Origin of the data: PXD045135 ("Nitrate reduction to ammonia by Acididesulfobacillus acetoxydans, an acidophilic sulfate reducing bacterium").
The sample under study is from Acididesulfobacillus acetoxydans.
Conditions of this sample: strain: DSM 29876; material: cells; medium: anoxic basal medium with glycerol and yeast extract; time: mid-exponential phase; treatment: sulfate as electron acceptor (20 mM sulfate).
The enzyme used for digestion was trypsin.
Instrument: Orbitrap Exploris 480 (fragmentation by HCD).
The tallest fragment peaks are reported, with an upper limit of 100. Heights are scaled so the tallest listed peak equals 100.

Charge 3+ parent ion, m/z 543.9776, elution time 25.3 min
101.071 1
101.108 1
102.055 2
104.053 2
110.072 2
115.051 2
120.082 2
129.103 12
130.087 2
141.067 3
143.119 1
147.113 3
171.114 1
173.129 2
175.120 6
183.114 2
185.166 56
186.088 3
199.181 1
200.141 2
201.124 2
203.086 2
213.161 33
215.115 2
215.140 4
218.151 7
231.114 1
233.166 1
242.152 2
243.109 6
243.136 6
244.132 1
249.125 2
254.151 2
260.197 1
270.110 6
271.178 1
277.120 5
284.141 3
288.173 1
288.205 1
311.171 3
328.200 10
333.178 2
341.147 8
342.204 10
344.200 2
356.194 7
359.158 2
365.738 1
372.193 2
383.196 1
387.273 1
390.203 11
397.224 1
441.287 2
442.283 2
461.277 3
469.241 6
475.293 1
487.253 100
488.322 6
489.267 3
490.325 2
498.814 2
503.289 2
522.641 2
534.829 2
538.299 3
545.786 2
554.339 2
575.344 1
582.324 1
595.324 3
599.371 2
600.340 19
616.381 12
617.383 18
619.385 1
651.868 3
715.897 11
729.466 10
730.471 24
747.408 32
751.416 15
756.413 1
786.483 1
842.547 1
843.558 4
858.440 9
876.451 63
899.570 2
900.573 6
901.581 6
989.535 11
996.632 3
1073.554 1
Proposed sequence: KAGAIVGETLDLMRR [good, 90%]
Chemical formula: C69H124N22O21S
Error: +4.8 ppm
Intensity explained: 11%
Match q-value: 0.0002
Protein's organism: Acididesulfobacillus acetoxydans
Fragment ions:
ion	m/z
y1	175.120
y4	575.344
y9^2	545.786
y10^2	595.324
y11^2	651.868
y13^2	715.897
y14^2	751.416
b2	200.141
b4	328.200
b5	441.287
y9-NH3	1073.554
b2-NH3	183.114
b3-H2O^2	120.082
b4-NH3	311.171
a1	101.108
precursor-NH3^3	538.299
Imm-E	102.055
Imm-M	104.053
Looks chimeric with: GGAGLIQTVIR [z=2] - b2 115.051, b3 186.088, b4 243.109, y2 288.205, b5 356.194, y3 387.273, y4 488.322, y5 616.381, y6 729.466, y7 842.547, y8 899.570